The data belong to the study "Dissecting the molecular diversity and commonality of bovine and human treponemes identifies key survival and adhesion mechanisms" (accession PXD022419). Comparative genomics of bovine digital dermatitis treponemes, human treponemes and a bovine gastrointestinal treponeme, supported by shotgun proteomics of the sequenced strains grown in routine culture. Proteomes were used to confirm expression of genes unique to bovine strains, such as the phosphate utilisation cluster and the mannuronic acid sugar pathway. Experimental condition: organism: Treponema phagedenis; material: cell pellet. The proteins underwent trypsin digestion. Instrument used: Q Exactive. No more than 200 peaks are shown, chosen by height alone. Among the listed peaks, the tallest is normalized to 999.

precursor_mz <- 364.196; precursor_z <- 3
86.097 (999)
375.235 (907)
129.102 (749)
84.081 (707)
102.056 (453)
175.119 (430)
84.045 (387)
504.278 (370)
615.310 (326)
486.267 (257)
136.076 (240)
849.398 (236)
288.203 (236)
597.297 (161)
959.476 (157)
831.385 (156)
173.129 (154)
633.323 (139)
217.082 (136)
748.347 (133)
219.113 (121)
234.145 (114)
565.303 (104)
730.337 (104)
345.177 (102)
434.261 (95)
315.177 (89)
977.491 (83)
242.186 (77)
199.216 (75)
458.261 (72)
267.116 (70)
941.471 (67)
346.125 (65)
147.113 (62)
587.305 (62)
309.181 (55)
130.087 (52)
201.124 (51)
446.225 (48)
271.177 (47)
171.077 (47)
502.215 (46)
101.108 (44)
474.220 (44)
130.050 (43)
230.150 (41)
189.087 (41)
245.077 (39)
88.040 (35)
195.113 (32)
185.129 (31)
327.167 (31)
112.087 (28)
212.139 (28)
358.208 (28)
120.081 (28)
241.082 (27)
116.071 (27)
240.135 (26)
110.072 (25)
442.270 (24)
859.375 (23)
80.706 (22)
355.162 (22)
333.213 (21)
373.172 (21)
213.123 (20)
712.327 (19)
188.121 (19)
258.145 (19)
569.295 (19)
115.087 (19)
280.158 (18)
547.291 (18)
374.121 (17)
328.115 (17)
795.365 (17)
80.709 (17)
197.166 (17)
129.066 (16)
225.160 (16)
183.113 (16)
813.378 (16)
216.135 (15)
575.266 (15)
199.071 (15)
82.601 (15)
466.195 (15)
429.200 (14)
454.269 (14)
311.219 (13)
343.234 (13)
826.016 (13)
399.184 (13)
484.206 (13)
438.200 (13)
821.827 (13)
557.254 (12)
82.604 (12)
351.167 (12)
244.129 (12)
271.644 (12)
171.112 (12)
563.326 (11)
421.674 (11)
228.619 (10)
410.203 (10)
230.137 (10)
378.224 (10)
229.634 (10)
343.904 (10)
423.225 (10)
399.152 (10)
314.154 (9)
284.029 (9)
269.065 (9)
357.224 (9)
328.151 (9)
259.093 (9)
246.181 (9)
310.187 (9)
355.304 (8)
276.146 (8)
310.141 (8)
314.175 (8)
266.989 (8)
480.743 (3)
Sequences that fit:
* LKTDEESLR: near certain
Chemical formula: C45H79N13O18
Calculated monoisotopic mass: 1089.5666 Da
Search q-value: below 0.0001
Peak annotations:
mz,ion
175.119,y1
288.203,y2
375.235,y3
188.121,y3^2
504.278,y4
633.323,y5
748.347,y6
849.398,y7
977.491,y8
242.186,b2
343.234,b3
458.261,b4
229.634,b4^2
587.305,b5
271.177,y2-17
357.224,y3-18
358.208,y3-17
486.267,y4-18
244.129,y4-17^2
615.310,y5-18
730.337,y6-18
831.385,y7-18
959.476,y8-18
225.160,b2-17
569.295,b5-18
173.129,internal SL-28
183.113,internal SL-18
189.087,internal TD-28
199.071,internal TD-18
201.124,internal SL
212.139,internal KT-18
217.082,internal TD
230.150,internal KT
241.082,internal EE-18
245.077,internal DE
259.093,internal EE
327.167,internal KTD-18
328.115,internal TDE-18
345.177,internal KTD
346.125,internal TDE
374.121,internal DEE
474.220,internal KTDE
84.045,imm(E-18)
84.081,imm(K-17)
86.097,imm(L/I)
88.040,imm(D)
101.108,imm(K)
102.056,imm(E)
112.087,imm(R-17)